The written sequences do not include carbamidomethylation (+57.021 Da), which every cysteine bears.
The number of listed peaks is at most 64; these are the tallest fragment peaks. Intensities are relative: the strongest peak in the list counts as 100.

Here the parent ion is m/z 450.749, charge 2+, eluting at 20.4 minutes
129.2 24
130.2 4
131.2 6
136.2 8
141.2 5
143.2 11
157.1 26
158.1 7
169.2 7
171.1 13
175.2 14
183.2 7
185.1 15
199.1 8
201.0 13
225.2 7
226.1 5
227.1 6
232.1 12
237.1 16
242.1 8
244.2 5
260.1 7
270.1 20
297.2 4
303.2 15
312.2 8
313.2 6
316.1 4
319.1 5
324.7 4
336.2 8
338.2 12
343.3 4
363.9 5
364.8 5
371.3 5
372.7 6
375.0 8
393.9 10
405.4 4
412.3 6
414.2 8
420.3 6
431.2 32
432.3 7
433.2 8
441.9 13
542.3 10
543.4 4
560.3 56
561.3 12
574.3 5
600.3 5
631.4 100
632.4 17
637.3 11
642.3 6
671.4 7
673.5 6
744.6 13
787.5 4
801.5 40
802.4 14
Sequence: VGLAEQAGR
Match probability: 99%
Modified residues: none
Chemical formula: C37H65N13O13
Theoretical neutral mass: 899.4825 Da
Intensity explained: 57%
Bonds covered: 8 of 8
Neutral mass: 899.483 Da
Peaks accounted for:
129.2 24 a2
130.2 4 unassigned
131.2 6 unassigned
136.2 8 unassigned
141.2 5 unassigned
143.2 11 unassigned
157.1 26 b2
158.1 7 unassigned
169.2 7 unassigned
171.1 13 unassigned
175.2 14 y1
183.2 7 unassigned
185.1 15 unassigned
199.1 8 unassigned
201.0 13 unassigned
225.2 7 unassigned
226.1 5 unassigned
227.1 6 unassigned
232.1 12 y2
237.1 16 unassigned
242.1 8 a3
244.2 5 unassigned
260.1 7 unassigned
270.1 20 b3
297.2 4 unassigned
303.2 15 y3
312.2 8 unassigned
313.2 6 unassigned
316.1 4 y6^2
319.1 5 unassigned
324.7 4 unassigned
336.2 8 unassigned
338.2 12 unassigned
343.3 4 unassigned
363.9 5 unassigned
364.8 5 unassigned
371.3 5 unassigned
372.7 6 unassigned
375.0 8 unassigned
393.9 10 unassigned
405.4 4 unassigned
412.3 6 unassigned
414.2 8 y4-NH3
420.3 6 unassigned
431.2 32 y4
432.3 7 y4 isotope
433.2 8 unassigned
441.9 13 parent-H2O^2
542.3 10 y5-H2O
543.4 4 unassigned
560.3 56 y5
561.3 12 y5 isotope
574.3 5 unassigned
600.3 5 unassigned
631.4 100 y6
632.4 17 y6 isotope
637.3 11 unassigned
642.3 6 unassigned
671.4 7 unassigned
673.5 6 unassigned
744.6 13 unassigned
787.5 4 unassigned
801.5 40 y8
802.4 14 y8 isotope

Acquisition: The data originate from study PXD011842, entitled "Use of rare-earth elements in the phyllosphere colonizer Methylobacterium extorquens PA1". In terms of species, the sample is from Methylorubrum extorquens PA1. The sample: strain: PA1; material: bacterial cells. Protease for the digest: trypsin. Instrument: Orbitrap Fusion, HCD. Fragment tolerance: 0.5 m/z.